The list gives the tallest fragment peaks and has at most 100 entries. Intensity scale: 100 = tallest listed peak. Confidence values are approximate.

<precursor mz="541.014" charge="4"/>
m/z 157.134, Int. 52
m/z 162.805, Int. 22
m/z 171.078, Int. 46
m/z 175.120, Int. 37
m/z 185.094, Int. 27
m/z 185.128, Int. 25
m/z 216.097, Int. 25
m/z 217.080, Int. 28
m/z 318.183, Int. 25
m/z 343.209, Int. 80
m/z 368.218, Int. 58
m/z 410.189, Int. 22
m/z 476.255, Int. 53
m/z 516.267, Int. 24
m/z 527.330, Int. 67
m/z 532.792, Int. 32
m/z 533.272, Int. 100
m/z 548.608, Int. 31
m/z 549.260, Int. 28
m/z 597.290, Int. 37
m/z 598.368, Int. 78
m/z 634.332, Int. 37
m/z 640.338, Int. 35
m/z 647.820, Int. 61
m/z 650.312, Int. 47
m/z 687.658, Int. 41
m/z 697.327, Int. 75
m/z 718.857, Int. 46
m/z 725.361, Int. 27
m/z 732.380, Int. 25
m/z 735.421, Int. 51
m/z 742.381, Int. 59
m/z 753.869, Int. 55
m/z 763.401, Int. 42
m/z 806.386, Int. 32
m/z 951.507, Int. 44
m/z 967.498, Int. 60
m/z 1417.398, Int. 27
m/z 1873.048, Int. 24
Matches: {"KQEFM[Oxidation]SDTNLSEHAAIPAR": "99%"}
Molecular formula: C91H145N27O32S
Bonds covered: 9 of 18
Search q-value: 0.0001
From protein: Dedicator of cytokinesis protein 2 (Dock2, Q8C3J5)
Protein positions: 1724-1742
Protein's organism: Mus musculus
Observed mass: 2160.027 Da
Annotated peaks:
157.134 → int. AI-CO
175.120 → y1
185.094 → b3-NH3 2+
185.128 → int. AI
216.097 → int. TN
217.080 → int. DT
343.209 → y3
368.218 → y7 2+
476.255 → y9 2+
527.330 → y5
532.792 → y10 2+
533.272 → b4
598.368 → y6
640.338 → y12 2+
735.421 → y7
806.386 → y15-NH3 2+
951.507 → y9

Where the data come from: The sample is from Mus musculus. The peptides come from proteins digested with trypsin. Spectra from Orbitrap Exploris 480, fragmentation method HCD.